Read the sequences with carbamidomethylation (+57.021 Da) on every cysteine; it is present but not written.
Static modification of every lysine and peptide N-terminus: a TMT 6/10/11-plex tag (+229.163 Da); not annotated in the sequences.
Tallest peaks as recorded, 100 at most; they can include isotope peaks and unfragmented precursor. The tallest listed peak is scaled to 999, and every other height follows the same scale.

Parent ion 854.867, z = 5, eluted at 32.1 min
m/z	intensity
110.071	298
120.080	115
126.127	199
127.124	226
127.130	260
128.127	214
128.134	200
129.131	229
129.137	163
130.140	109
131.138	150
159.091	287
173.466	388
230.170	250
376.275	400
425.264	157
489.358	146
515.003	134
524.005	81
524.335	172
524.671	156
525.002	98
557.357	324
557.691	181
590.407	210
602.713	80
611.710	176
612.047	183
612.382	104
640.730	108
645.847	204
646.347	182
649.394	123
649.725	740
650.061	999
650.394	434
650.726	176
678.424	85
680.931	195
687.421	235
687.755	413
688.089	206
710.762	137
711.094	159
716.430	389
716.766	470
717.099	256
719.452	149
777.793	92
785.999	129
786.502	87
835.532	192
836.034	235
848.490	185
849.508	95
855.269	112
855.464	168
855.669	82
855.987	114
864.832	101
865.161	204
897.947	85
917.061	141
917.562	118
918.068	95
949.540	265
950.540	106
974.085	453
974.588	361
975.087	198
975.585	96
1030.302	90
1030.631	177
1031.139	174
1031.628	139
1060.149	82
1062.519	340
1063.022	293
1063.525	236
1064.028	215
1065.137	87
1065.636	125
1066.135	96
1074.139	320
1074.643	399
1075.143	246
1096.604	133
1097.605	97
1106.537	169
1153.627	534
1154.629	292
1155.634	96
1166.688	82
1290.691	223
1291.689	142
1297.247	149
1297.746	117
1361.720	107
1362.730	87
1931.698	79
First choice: DKFPGKPLVYNLSPSFNWMAHGFTEETLK
Match confidence: 99%
Competing matches: none in contention
Mods: only the fixed ones; Share of listed intensity explained: 84%; Cleavages seen: 20 of 28; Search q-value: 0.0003; Protein match: Isocitrate lyase (CTHT_0010800, G0S0P9); Protein positions: 441-469; Species: Chaetomium thermophilum; Residues the ladder does not order: D1-F3, P4-K6, P7-L8, P14-S15, F16-N17, W18-M19
Assignments: 110.071 is Imm-H, 120.080 is Imm-F, 126.127 is tag reporter, 127.124 is tag reporter, 127.130 is tag reporter, 128.127 is tag reporter, 128.134 is tag reporter, 129.131 is tag reporter, 129.137 is tag reporter, 130.140 is tag reporter, 131.138 is tag reporter, 159.091 is Imm-W, 230.170 is cleaved tag, 376.275 is y1, 425.264 is b3^2+, 489.358 is y2, 524.335 is b8^3+, 524.671 is b8^3+ M+1, 525.002 is b8^3+ M+2, 557.357 is b9^3+, 557.691 is b9^3+ M+1, 590.407 is y3, 611.710 is b10^3+, 612.047 is b10^3+ M+1, 612.382 is b10^3+ M+2, 645.847 is y9^2+, 646.347 is y9^2+ M+1, 649.725 is b11^3+, 650.061 is b11^3+ M+1, 650.394 is b11^3+ M+2, 650.726 is b11^3+ M+3, 680.931 is b6^2+, 687.421 is b12^3+, 687.755 is b12^3+ M+1, 688.089 is b12^3+ M+2, 716.430 is b13^3+, 716.766 is b13^3+ M+1, 717.099 is b13^3+ M+2, 719.452 is y4, 777.793 is b15^3+, 785.999 is b8^2+, 786.502 is b8^2+ M+1, 835.532 is b9^2+, 836.034 is b9^2+ M+1, 848.490 is y5, 864.832 is b17^3+, 865.161 is b17^3+ M+1, 917.061 is b10^2+, 917.562 is b10^2+ M+1, 918.068 is b10^2+ M+2, 949.540 is y6, 950.540 is y6 M+1, 974.085 is b11^2+, 974.588 is b11^2+ M+1, 975.087 is b11^2+ M+2, 975.585 is b11^2+ M+3, 1062.519 is y16^2+, 1063.022 is y16^2+ M+1, 1063.525 is y16^2+ M+2, 1064.028 is y16^2+ M+3, 1065.137 is b13-H2O^2+, 1065.636 is b13-NH3^2+, 1066.135 is b13-NH3^2+ M+1, 1074.139 is b13^2+, 1074.643 is b13^2+ M+1, 1075.143 is b13^2+ M+2, 1096.604 is y7, 1097.605 is y7 M+1, 1153.627 is y8, 1154.629 is y8 M+1, 1155.634 is y8 M+2, 1290.691 is y9, 1291.689 is y9 M+1, 1361.720 is y10, 1362.730 is y10 M+1

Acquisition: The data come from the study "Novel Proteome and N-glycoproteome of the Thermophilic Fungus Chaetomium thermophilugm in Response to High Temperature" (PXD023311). Organism: Thermochaetoides thermophila. Sample details: strain: CGMCC 3.17990; material: mycelium; medium: CCM medium; time: 3 days growth; temperature: 30, 50 and 55 °C mixed in one TMT set; fraction: 6. The proteins had been digested by trypsin. Instrument used: Q Exactive Plus. Fragmentation used: HCD.